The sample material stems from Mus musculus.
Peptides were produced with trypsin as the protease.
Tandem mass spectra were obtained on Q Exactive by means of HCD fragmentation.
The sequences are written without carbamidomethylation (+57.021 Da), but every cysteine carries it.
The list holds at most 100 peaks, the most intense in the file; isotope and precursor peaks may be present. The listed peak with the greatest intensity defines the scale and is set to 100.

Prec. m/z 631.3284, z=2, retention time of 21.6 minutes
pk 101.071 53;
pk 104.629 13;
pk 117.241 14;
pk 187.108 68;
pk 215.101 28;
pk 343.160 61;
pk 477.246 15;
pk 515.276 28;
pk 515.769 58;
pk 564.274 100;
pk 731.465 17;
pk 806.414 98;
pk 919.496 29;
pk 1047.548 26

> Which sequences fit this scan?
1. DVQIK[GG]SSSQR (99%)

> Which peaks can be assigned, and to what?
- immonium Q, 101.071
- a2, 187.108
- b2, 215.101
- b3, 343.160
- y4, 477.246
- y8-H2O++, 515.276
- y8-NH3++, 515.769
- y5, 564.274
- y6, 806.414
- y7, 919.496
- y8, 1047.548